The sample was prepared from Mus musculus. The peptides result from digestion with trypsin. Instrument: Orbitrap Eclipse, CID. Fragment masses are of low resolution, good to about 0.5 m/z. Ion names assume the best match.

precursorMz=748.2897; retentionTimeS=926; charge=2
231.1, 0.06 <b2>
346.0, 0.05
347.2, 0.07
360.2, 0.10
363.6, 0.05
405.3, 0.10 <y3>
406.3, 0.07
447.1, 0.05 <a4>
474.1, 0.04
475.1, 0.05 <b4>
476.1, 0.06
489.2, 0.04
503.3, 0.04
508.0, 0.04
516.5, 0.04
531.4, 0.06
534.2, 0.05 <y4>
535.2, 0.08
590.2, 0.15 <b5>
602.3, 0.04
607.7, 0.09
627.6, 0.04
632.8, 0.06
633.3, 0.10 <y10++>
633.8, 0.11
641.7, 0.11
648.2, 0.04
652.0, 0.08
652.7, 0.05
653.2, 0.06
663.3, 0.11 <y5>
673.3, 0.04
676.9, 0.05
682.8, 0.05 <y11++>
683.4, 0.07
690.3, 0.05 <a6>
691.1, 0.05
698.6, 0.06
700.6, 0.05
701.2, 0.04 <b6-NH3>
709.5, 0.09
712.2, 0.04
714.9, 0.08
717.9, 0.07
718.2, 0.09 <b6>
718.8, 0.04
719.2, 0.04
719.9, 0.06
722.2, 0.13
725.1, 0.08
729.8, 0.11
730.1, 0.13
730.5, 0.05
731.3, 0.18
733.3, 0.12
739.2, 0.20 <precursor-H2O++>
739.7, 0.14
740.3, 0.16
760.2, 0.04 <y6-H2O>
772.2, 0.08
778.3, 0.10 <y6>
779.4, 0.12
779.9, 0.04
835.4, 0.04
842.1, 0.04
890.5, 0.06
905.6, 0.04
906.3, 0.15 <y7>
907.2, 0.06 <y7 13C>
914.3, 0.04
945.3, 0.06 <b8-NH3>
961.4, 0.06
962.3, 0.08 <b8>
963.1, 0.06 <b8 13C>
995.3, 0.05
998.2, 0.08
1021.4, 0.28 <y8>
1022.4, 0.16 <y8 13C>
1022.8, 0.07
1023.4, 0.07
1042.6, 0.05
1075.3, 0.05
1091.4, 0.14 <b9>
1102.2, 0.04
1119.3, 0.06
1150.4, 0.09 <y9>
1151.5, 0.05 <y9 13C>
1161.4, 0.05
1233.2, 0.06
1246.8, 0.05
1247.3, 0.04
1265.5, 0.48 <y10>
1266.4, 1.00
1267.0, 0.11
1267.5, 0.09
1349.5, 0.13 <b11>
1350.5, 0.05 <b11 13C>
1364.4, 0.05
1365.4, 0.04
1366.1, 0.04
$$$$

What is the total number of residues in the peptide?
Number of residues: 12.

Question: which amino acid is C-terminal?
K (lysine).

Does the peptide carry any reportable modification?
None.

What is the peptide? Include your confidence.
MVDEDQDEEEEK, probability 99%